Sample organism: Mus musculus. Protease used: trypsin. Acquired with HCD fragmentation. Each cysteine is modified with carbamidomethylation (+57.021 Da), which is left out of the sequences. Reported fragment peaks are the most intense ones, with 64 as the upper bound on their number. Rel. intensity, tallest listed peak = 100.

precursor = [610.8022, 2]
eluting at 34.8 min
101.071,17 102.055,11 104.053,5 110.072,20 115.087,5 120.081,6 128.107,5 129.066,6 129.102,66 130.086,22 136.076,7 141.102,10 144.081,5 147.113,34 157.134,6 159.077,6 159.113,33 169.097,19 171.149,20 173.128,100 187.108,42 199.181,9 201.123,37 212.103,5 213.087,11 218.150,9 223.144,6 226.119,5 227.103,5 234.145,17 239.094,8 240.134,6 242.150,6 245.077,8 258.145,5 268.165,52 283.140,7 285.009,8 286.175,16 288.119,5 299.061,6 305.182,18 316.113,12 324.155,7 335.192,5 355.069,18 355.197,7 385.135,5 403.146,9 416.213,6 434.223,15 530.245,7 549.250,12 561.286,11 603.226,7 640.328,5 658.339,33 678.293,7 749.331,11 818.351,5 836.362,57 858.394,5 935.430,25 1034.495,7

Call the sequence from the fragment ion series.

Since the precursor at m/z 610.8022 has charge 2+, its neutral mass is 1219.590 Da.

y series, read from the C-terminus, starting from water plus a proton (19.018):
y1 147.113: +128.095 = K
y2 234.145: +87.032 = S
y3 305.182: +71.037 = A
y4 434.223: +129.041 = E
y5 549.250: +115.027 = D
y6 678.293: +129.043 = E
y7 749.331: +71.038 = A
y8 836.362: +87.031 = S
y9 935.430: +99.068 = V
y10 1034.495: +99.065 = V
Remaining mass between the last y ion and MH+: 186.10 = a gap that may be S + V (this step gives no order)

b ions read from the N-terminal end; the starting point is a proton (1.007):
b2 187.108: +186.101 = a gap that may be S + V (this step gives no order)
b3 286.175: +99.067 = V

So far the sequence reads {186.101}VVSAEDEASK, with masses in place of the unread parts.

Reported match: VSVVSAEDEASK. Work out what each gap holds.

VS weighs 186.100, for the gap of 186.101.
Total: 1219.593 Da calculated, 1219.590 Da from the precursor.

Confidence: high
Peak annotations: 102.055 is imm. E, 129.102 is y1-H2O, 130.086 is y1-NH3, 147.113 is y1, 159.077 is internal-SA, 159.113 is a2, 169.097 is b2-H2O, 187.108 is b2, 234.145 is y2, 240.134 is internal-VSA-H2O, 245.077 is internal-ED, 258.145 is internal-VSA, 268.165 is b3-H2O, 286.175 is b3, 288.119 is internal-SAE, 305.182 is y3, 316.113 is internal-AED, 403.146 is internal-SAED, 416.213 is y4-H2O, 434.223 is y4, 549.250 is y5, 678.293 is y6, 749.331 is y7, 818.351 is y8-H2O, 836.362 is y8, 935.430 is y9, 1034.495 is y10